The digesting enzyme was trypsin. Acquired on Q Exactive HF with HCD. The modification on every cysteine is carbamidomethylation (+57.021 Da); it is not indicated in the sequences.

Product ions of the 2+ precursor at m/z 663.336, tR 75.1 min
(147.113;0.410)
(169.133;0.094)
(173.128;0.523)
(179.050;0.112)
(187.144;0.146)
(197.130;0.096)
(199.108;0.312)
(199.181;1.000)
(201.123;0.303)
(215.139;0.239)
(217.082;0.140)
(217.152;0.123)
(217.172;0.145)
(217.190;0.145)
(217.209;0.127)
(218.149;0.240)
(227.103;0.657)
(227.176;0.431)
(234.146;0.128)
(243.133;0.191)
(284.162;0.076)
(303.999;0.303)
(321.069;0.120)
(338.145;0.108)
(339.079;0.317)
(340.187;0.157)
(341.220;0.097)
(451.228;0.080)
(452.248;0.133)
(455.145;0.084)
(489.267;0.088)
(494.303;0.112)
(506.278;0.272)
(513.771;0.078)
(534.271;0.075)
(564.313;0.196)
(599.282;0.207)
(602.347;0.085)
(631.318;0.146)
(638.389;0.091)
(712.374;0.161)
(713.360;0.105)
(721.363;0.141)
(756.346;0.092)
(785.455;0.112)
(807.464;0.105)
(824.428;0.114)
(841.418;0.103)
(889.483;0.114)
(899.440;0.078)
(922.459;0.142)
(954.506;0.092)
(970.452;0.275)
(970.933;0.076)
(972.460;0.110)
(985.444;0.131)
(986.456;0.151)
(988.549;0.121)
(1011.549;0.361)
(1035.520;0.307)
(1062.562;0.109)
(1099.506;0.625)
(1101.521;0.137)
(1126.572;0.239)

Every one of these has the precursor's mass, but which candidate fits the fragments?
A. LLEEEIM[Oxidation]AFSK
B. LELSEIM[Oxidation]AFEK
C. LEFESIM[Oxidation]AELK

A.

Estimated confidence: confident
Peak assignments: 147.11 = y1+, 199.18 = a2+, 227.18 = b2+, 234.15 = y2+, 452.25 = y4+, 599.28 = y5+, 712.37 = y6+, 841.42 = y7+, 970.45 = y8+, 1099.51 = y9+